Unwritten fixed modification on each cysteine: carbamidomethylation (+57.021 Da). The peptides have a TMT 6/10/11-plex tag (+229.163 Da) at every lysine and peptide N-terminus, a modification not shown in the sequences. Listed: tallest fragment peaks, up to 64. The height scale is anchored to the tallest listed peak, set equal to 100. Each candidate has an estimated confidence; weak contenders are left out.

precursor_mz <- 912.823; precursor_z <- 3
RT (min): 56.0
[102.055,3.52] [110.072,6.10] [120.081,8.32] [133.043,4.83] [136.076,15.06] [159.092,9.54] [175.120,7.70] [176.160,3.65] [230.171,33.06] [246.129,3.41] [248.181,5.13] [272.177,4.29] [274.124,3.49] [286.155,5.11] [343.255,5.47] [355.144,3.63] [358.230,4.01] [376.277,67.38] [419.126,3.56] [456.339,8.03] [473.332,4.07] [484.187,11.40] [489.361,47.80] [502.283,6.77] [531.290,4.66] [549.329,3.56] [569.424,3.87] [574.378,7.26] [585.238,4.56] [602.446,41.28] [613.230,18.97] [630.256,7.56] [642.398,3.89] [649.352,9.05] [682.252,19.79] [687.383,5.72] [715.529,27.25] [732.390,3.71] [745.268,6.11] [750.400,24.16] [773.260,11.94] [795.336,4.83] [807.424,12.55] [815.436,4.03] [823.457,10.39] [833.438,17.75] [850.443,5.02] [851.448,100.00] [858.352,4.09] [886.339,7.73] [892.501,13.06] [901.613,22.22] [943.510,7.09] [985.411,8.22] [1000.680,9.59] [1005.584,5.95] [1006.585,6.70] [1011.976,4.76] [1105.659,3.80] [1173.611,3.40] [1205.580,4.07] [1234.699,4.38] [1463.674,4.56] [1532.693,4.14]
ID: QGSFTTPPCEECIVWLLLK
Assignment confidence: high
Calculated mass: 2735.4432 Da | Intensity explained: 71% | Bonds covered: 13 of 18 | From protein: Carbonic anhydrase 3 (CA3, P07451) | Protein positions: 194-212 | Species: Homo sapiens | Observed mass: 2735.447 Da
Peaks accounted for: 851.448 b6+, 376.277 y1+, 489.361 y2+, 602.446 y3+, 230.171 intact tag, 715.529 y4+, 750.400 b5+, 901.613 y5+, 613.230 internal PPCEE, 833.438 b6-H2O+, 773.260 internal PPCEEC, 484.187 internal PPCE, 823.457 a6+, 1000.680 y6+, 159.092 immonium W, 649.352 b4+, 120.081 immonium F, 943.510 y13++, 502.283 b3+, 286.155 internal VW, 133.043 immonium C(cam), 1463.674 b11+, 1205.580 b9+, 358.230 b1+, 732.390 b5-H2O+, 355.144 internal PPC, 419.126 internal CEE, 102.055 immonium E, 274.124 internal CI, 246.129 internal CI-CO

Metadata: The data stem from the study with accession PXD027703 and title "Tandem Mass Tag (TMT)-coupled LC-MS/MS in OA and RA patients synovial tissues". The sample derives from Homo sapiens. Recorded for this sample: run type: fraction series; material: synovial tissue; mixed groups: rheumatoid arthritis pools and osteoarthritis pools; extract: high pH reversed-phase peptide fraction. Protease: trypsin. The measurements used Q Exactive as the mass spectrometer and HCD for fragmentation.